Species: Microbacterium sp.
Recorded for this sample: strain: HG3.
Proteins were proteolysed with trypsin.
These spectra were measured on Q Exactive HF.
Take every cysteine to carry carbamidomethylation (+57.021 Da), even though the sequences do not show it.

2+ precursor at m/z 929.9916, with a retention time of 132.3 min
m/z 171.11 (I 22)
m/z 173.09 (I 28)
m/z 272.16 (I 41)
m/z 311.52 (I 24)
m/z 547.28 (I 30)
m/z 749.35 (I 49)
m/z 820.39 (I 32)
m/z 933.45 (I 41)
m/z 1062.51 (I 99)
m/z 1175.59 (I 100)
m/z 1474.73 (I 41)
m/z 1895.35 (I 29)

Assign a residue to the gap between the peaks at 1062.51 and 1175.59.
A difference of 113.08 is observed; it matches leucine or isoleucine (L/I), residue mass 113.08.

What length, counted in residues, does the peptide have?
It has 18 residues.

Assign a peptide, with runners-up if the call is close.
TAVIDALIELASDAETAR, almost certain, 99%

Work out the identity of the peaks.
547.28 is y5 | 749.35 is y7 | 820.39 is y8 | 933.45 is y9 | 1062.51 is y10 | 1175.59 is y11 | 1474.73 is y14 | 173.09 is b2 | 272.16 is b3 | 171.11 is int. AV

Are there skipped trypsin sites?
Missed sites: 0.

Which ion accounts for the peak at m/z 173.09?
The ion at m/z 173.09 is b2, corresponding to the first 2 residues (TA), charge 1+.